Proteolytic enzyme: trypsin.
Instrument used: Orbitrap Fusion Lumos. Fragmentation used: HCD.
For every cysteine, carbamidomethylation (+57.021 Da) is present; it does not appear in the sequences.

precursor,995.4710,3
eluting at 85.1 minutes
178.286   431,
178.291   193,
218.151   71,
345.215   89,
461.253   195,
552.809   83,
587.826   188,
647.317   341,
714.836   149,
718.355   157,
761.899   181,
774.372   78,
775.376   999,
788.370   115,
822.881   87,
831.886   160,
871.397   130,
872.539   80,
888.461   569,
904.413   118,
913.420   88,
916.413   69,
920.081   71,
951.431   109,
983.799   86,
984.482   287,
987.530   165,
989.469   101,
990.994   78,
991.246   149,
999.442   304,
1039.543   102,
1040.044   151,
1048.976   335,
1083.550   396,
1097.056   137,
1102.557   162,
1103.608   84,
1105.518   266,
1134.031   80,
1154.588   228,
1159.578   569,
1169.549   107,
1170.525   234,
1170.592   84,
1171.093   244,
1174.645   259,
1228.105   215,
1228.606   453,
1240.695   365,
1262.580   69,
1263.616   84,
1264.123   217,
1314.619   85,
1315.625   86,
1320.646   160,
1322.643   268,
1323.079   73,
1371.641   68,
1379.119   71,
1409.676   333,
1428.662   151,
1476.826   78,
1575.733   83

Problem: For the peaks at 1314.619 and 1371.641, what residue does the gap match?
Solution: gap=57.022; residue=glycine (G); residue mass=57.021

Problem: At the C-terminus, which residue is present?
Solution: K, that is, lysine.

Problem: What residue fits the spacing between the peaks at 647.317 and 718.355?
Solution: A difference of 71.038 is observed; it matches alanine (A), residue mass 71.037.

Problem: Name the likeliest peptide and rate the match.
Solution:
1) TGLEDFHALVACGGFSYGDVLGAGEGWAK (confidence 0.99)

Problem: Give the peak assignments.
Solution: 218.151 -> y(2); 461.253 -> y(4); 647.317 -> y(6); 718.355 -> y(7); 775.376 -> y(8); 888.461 -> y(9); 987.530 -> y(10); 1102.557 -> y(11); 1159.578 -> y(12); 1322.643 -> y(13); 1409.676 -> y(14); 951.431 -> y(19)^2; 871.397 -> b(8); 984.482 -> b(9); 1083.550 -> b(10); 1154.588 -> b(11); 1314.619 -> b(12); 1371.641 -> b(13); 1428.662 -> b(14); 714.836 -> b(14)^2; 1575.733 -> b(15); 788.370 -> b(15)^2; 831.886 -> b(16)^2; 913.420 -> b(17)^2; 999.442 -> b(19)^2; 1048.976 -> b(20)^2; 1105.518 -> b(21)^2; 1134.031 -> b(22)^2; 1169.549 -> b(23)^2; 1262.580 -> b(25)^2; 822.881 -> b(16)-18^2; 904.413 -> b(17)-18^2; 989.469 -> p-18^3; 1315.625 -> b(12) 13C
Another precursor seems to contribute: AIQLHPLVCAAYNADFDGDQMAVHVPLTLEAQLEAR, 4+, precursor 995.00. Ions: 872.539 -> b(8); 1103.608 -> b(10); 1174.645 -> b(11); 1240.695 -> y(11); 1476.826 -> y(13)